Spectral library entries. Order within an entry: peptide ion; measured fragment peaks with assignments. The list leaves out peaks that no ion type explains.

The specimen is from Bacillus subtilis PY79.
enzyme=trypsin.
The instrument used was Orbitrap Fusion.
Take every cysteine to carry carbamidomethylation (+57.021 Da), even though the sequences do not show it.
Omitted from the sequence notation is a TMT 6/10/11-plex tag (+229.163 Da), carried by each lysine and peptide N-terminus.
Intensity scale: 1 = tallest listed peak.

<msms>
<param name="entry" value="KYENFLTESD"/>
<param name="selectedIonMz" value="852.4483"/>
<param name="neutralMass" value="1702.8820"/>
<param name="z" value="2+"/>
<x>120.081 136.076 221.077 230.171 559.436 570.830 587.431 627.371 722.494 879.538 965.587 993.580 1112.654 1113.657 1140.651</x>
<y>0.134 0.080 0.075 0.622 0.092 0.196 0.174 0.076 0.092 0.336 0.314 1.000 0.090 0.100 0.082</y>
<ann>"imm F" "imm Y" "y2" "intact tag" "a1" "b5^2" "b1" "b6^2" "a2" "b3" "a4" "b4" "a5" "a5 isotope" "b5"</ann>
</msms>
How sure: very strong

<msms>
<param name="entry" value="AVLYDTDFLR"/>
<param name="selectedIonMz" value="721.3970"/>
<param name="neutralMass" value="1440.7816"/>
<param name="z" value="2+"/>
<x>175.119 230.170 273.213 288.204 301.208 372.282 400.277 435.273 513.360 651.349 676.425 766.376 791.453 929.438 1007.526 1042.523 1141.589 1154.597</x>
<y>0.651 1.000 0.207 0.083 0.369 0.121 0.390 0.625 0.466 0.512 0.179 0.085 0.372 0.113 0.785 0.191 0.164 0.102</y>
<ann>"y1" "intact tag" "a1" "y2" "b1" "a2" "b2" "y3" "b3" "y5" "b4" "y6" "b5" "y7" "b7" "y8" "y9" "b8"</ann>
</msms>
How sure: very strong

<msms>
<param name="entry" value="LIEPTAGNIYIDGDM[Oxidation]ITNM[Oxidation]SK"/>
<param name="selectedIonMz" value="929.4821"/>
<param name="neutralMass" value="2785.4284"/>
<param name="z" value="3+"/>
<x>136.076 230.170 315.260 343.255 376.276 441.211 456.339 463.309 546.346 557.388 585.383 660.389 724.388 761.438 765.473 783.484 825.433 836.509 854.521 874.519 911.542 997.591 1025.585 1110.675 1138.668 1301.741</x>
<y>0.233 0.363 0.104 0.193 0.251 0.061 0.261 0.250 0.129 0.073 0.831 0.185 0.067 0.452 0.275 0.281 0.137 0.056 0.140 0.090 0.479 0.124 1.000 0.078 0.277 0.075</y>
<ann>"imm Y" "intact tag" "a1" "b1" "y1" "internal PTAGN" "b2" "y2" "y3-CH4SO" "a3" "b3" "y4-CH4SO" "y4" "y5-CH4SO" "b5-H2O" "b5" "y5" "b6-H2O" "b6" "y6-CH4SO" "b7" "a8" "b8" "a9" "b9" "b10"</ann>
</msms>
How sure: very strong